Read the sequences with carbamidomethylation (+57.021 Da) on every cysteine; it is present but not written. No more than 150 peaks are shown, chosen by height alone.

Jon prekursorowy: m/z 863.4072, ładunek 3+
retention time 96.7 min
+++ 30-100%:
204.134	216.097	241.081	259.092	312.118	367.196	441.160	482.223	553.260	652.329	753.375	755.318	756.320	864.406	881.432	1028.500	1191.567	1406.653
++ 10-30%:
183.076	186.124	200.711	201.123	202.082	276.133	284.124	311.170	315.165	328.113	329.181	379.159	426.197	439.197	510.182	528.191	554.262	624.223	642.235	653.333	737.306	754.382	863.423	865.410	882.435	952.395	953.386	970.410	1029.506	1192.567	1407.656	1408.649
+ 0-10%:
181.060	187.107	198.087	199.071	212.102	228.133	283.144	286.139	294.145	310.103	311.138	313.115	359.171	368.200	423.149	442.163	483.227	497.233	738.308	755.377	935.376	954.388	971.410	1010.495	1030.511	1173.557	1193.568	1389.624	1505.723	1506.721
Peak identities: 183.076 b2, 186.124 y2-H2O, 187.107 y2-NH3, 198.087 internal-QS-H2O, 201.123 internal-SL, 202.082 internal-SN, 204.134 y2, 216.097 internal-QS, 228.133 internal-NL, 241.081 internal-EE-H2O, 259.092 internal-EE, 276.133 internal-FQ, 283.144 internal-YF-CO, 284.124 a3, 286.139 internal-VAD, 311.138 internal-YF, 311.170 internal-LQS-H2O, 312.118 b3, 315.165 internal-SNL, 329.181 internal-LQS, 367.196 y3, 368.200 y3 iso1, 379.159 internal-SQY, 423.149 b4-H2O, 439.197 internal-QYF, 441.160 b4, 442.163 b4 iso1, 482.223 y4, 483.227 y4 iso1, 510.182 b5-H2O, 528.191 b5, 553.260 y5, 554.262 y5 iso1, 624.223 b6-H2O, 642.235 b6, 652.329 y6, 653.333 y6 iso1, 737.306 b7-H2O, 738.308 b7-H2O iso1, 753.375 y7, 754.382 y7 iso1, 755.318 b7, 756.320 b7 iso1, 881.432 y8, 882.435 y8 iso1, 952.395 b9-H2O, 953.386 b9-NH3, 954.388 b9-NH3 iso1, 970.410 b9, 971.410 b9 iso1, 1010.495 y9-H2O, 1028.500 y9, 1029.506 y9 iso1, 1030.511 y9 iso2, 1173.557 y10-H2O, 1191.567 y10, 1192.567 y10 iso1, 1193.568 y10 iso2, 1389.624 y12-NH3, 1406.653 y12, 1407.656 y12 iso1, 1408.649 y12 iso2, 1505.723 y13, 1506.721 y13 iso1
Assignment: [-17.0265]-QAEESNLQSLVSQYFQTVADYGK
Certainty: 0.99
Mods: cyclisation to pyroglutamate on the N-terminus; Calculated mass: 2587.2078 Da; Matched intensity: 89%; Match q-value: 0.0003; Protein: Apolipoprotein A-II (APOA2, P81644); Species: Bos taurus; Residues the ladder does not order: Q1-A2, Q8-S9, S12-Q13, G22-K23

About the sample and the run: Species sampled: Bos taurus. Recorded for this sample: strain: TBL20 (BL20 infected with Theileria annulata Hissar); material: extracellular vesicles from culture supernatant; treatment: Theileria annulata infection; time: 12 hours conditioning; medium: RPMI with 20% EV-depleted fetal calf serum; extract: ultracentrifugation EV pellet, tryptic digest. Peptides were produced with trypsin as the protease. The mass spectrometer used for acquisition was Q Exactive.